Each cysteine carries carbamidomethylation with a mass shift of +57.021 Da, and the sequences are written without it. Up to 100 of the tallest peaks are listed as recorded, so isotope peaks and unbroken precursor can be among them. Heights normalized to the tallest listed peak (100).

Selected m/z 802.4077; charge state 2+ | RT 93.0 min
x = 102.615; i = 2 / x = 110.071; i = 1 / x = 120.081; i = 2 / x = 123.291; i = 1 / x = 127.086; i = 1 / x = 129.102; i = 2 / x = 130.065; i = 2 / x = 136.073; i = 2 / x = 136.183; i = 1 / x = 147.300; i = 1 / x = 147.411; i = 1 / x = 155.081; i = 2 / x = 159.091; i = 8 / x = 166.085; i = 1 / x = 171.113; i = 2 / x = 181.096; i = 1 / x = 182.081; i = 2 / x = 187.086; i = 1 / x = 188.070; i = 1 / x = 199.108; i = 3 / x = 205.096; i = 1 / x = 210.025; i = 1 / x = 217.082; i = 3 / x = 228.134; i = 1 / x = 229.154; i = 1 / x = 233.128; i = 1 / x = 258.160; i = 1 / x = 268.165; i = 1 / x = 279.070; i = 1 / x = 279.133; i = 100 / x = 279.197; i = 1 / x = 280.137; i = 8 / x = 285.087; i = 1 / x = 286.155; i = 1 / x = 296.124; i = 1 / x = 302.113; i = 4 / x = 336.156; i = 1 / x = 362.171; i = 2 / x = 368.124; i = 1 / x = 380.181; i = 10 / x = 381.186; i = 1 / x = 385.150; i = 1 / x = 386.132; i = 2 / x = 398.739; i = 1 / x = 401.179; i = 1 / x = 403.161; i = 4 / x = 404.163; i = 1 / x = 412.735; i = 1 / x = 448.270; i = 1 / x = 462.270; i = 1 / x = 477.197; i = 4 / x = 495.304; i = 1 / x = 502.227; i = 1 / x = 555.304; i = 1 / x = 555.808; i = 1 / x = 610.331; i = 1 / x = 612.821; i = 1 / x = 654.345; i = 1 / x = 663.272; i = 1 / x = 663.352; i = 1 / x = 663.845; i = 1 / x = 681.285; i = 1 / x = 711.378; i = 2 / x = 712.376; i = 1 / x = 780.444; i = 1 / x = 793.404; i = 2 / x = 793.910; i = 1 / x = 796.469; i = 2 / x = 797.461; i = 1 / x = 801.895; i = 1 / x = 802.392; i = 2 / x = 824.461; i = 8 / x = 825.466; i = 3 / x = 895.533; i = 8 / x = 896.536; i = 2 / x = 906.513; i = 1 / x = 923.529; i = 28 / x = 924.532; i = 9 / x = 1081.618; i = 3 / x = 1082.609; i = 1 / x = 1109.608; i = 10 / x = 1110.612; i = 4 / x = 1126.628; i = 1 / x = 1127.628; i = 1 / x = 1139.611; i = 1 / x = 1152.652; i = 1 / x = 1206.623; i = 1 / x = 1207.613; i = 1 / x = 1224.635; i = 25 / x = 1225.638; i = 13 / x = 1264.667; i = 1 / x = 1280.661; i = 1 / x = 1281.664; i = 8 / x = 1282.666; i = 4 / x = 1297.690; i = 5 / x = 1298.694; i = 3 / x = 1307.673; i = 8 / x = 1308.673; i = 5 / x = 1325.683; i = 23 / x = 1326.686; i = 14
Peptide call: GPLARDTLVWDTPY
Confidence: confident
Competing matches: nothing close
Mods: none
Elemental formula: C74H110N18O22
Mass error: -2.1 ppm
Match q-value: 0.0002
From protein: Acetyl-coenzyme A synthetase 2-like, mitochondrial (ACSS1, Q9NUB1)
Organism: Homo sapiens
Order taken from the database: G1-P2, A4-R5
Fragment ions:
ion	m/z
a2	127.086
immonium Y	136.073
b2	155.081
immonium W	159.091
int. TP-CO	171.113
int. TP-H2O	181.096
y1	182.081
int. TP	199.108
int. DT	217.082
int. VW-CO	258.160
b3	268.165
y2	279.133
y2 iso1	280.137
int. VW	286.155
int. WD	302.113
y3-H2O	362.171
y3	380.181
y3 iso1	381.186
int. WDT-H2O	385.150
int. VWD	401.179
int. WDT	403.161
int. WDT iso1	404.163
b8²⁺	412.735
b9²⁺	462.270
y4-H2O	477.197
b5	495.304
int. VWDT	502.227
b10²⁺	555.304
b10²⁺ iso1	555.808
b6	610.331
b11²⁺	612.821
b12-H2O²⁺	654.345
y5-H2O	663.272
y5	681.285
b7	711.378
b7 iso1	712.376
p-H2O²⁺	793.404
p-H2O²⁺ iso1	793.910
a8	796.469
b8	824.461
b8 iso1	825.466
a9	895.533
a9 iso1	896.536
b9	923.529
b9 iso1	924.532
a10	1081.618
b10	1109.608
b10 iso1	1110.612
b11-H2O	1206.623
b11	1224.635
b11 iso1	1225.638
a12	1297.690
a12 iso1	1298.694
b12-H2O	1307.673
b12-H2O iso1	1308.673
b12	1325.683
b12 iso1	1326.686

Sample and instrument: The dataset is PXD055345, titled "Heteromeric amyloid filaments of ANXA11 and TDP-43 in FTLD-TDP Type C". The sample analysed here came from Homo sapiens. Recorded for this sample: material: prefrontal cortex, sarkosyl-insoluble filament extract; clinical group: FTLD-TDP type C; extract: sarkosyl-insoluble, chymotrypsin digest; fraction: 1. The peptides result from digestion with chymotrypsin. Instrument = Q Exactive Plus; fragmentation = HCD.